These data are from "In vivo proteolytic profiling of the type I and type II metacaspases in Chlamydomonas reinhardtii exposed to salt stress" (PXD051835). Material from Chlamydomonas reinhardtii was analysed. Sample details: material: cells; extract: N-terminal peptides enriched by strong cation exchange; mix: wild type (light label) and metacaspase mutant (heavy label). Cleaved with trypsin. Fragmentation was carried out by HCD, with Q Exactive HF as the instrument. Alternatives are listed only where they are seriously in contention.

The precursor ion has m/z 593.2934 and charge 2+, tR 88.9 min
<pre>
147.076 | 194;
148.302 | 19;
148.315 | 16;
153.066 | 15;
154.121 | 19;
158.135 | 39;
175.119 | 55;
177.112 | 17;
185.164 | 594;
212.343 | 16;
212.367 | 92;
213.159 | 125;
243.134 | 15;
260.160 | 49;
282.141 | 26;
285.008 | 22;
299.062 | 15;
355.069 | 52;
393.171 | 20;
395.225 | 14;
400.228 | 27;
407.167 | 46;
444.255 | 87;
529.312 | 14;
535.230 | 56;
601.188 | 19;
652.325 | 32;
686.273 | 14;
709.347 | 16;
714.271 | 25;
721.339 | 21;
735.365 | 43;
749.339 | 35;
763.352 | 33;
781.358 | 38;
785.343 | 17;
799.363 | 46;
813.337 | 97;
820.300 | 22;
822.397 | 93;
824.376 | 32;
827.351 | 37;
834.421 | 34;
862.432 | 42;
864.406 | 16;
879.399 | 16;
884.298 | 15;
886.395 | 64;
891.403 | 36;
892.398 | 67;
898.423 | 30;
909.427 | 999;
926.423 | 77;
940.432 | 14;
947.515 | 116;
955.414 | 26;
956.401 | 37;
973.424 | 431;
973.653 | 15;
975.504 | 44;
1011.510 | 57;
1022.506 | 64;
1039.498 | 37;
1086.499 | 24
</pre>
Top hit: VISSM(ox)QELLQ + a sodium ion in place of a proton (+21.982 Da) (site open), high
Precursor neutral mass: 1184.572 Da
Peak assignments: y1 (147.076), a2 (185.164), b2 (213.159), y2-NH3 (243.134), y2 (260.160), QE(na)L internal (393.171), y5 (652.325), y6-CH4SO (735.365), b7-CH4SO (749.339), y6-H2O (781.358), a7 (785.343), y6 (799.363), b7 (813.337), y7-CH4SO (822.397), y7 (886.395), a8 (898.423), y8-CH4SO (909.427), b8 (926.423), y8-H2O (955.414), y8-NH3 (956.401), y8 (973.424), b9-CH4SO (975.504), a9 (1011.510), y9-CH4SO (1022.506), b9 (1039.498), y9 (1086.499)